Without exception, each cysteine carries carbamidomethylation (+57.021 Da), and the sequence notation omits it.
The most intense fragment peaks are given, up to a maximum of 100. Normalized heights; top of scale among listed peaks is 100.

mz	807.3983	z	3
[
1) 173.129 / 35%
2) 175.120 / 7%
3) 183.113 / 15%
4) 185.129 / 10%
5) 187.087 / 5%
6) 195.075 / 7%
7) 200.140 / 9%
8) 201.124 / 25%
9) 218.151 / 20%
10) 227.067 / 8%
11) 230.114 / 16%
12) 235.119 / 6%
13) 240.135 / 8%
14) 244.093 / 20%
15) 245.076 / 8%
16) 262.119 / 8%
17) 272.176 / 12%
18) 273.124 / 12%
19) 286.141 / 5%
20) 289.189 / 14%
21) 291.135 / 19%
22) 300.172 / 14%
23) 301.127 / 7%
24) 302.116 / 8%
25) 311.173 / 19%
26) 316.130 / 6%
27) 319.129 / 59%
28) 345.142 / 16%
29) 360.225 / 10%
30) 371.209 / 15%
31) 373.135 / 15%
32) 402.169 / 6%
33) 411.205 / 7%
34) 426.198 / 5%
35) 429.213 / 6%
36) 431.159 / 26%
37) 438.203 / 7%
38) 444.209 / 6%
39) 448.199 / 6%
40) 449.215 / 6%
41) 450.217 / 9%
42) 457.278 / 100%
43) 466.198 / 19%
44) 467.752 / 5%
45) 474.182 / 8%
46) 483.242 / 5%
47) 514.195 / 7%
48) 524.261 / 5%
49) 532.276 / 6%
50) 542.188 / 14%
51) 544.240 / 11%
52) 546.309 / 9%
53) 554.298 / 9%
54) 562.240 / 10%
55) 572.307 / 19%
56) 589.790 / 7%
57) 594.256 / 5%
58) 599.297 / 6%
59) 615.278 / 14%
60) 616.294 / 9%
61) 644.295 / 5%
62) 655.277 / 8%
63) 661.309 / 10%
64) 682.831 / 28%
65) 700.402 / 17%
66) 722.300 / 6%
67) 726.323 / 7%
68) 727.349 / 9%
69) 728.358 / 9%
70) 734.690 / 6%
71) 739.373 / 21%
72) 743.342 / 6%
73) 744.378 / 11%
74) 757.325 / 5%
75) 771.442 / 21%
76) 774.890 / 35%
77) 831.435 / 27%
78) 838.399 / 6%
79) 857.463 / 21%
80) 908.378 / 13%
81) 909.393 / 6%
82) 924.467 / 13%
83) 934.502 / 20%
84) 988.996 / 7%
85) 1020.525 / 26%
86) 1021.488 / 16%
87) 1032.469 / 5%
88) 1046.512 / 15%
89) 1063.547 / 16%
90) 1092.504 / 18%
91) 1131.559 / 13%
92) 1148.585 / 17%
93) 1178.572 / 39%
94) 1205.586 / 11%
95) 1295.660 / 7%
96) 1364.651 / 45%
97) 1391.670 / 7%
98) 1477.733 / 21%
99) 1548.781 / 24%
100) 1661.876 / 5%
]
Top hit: VTQDEWLALWDEYAKDPAAAK
Confidence: near certain, 99%
Not ruled out: n/a
Elemental formula: C111H162N26O35; Theoretical neutral mass: 2419.1696 Da; Explained intensity: 62%; Protein: Juvenile hormone diol kinase (JHDK, Q6URH4); Organism: Bombyx mori; Observed mass: 2419.173 Da
Fragment matches: 218.15 y2, 289.19 y3, 360.23 y4, 457.28 y5, 572.31 y6, 700.40 y7, 771.44 y8, 934.50 y9, 467.75 y9++, 1063.55 y10, 532.28 y10++, 1178.57 y11, 589.79 y11++, 1364.65 y12, 682.83 y12++, 1477.73 y13, 739.37 y13++, 1548.78 y14, 774.89 y14++, 831.44 y15++, 924.47 y16++, 989.00 y17++, 1046.51 y18++, 201.12 b2, 444.21 b4, 200.14 y2-H2O, 554.30 y6-H2O, 183.11 b2-H2O, 311.17 b3-H2O, 426.20 b4-H2O, 173.13 a2, 185.13 int. LA, 227.07 int. DE-H2O, 230.11 int. TQ, 240.14 int. PAA, 244.09 int. QD, 245.08 int. DE, 272.18 int. WL-CO, 300.17 int. WL, 302.12 int. WD, 316.13 int. EW, 345.14 int. TQD, 371.21 int. WLA, 373.14 int. QDE, 411.21 int. EWL-H2O, 429.21 int. EWL, 431.16 int. DEW, 474.18 int. TQDE, 544.24 int. DEWL

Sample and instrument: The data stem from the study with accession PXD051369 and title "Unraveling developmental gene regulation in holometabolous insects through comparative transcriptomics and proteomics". Material from Bombyx mori was analysed. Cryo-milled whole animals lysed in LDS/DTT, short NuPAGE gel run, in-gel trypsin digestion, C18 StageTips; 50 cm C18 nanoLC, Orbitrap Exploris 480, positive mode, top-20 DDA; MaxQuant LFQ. The sample: material: whole animal; time: pupa, day 3 post-pupation; stage: pupa. Enzymatic digestion was performed using trypsin. The mass spectrometer used was Orbitrap Exploris 480, with HCD as the fragmentation method.